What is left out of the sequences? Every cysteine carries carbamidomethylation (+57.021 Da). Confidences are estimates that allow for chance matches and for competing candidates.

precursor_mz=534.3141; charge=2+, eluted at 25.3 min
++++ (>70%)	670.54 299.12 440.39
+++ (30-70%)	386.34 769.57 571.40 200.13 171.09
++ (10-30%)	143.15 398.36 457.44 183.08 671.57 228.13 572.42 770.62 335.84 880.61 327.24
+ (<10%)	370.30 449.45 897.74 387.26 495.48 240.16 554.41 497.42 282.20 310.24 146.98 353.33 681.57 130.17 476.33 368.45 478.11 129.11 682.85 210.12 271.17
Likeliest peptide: VAQVVNAPAAK
P(correct): 0.99
Modifications: none
Molecular formula: C47H82N14O14
Precursor mass error: +0.1 ppm
Protein: Large ribosomal subunit protein uL10 (rplJ, A9W8N6)
Location: 147-157
Protein's organism: Methylorubrum extorquens
Observed mass: 1066.614 Da
Ions assigned:
* 129.11 = y1-H2O+
* 130.17 = y1-NH3+
* 143.15 = a2+
* 171.09 = b2+
* 200.13 = y2-H2O+
* 282.20 = b3-NH3+
* 299.12 = b3+
* 335.84 = y7++
* 368.45 = y4-H2O+
* 370.30 = a4+
* 386.34 = y4+
* 387.26 = y4+ 13C
* 398.36 = b4+
* 449.45 = y9++
* 457.44 = y5+
* 497.42 = b5+
* 554.41 = y6-NH3+
* 571.40 = y6+
* 572.42 = y6+ 13C
* 670.54 = y7+
* 671.57 = y7+ 13C
* 769.57 = y8+
* 770.62 = y8+ 13C
* 880.61 = y9-NH3+
* 897.74 = y9+

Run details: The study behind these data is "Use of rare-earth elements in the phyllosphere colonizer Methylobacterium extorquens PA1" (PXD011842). The sample was taken from Methylorubrum extorquens PA1. The sample: strain: PA1; material: bacterial cells. Protein cleavage by trypsin. MS2 spectra: HCD, acquired on Orbitrap Fusion. Low-resolution MS/MS; allow 0.5 m/z on fragment masses.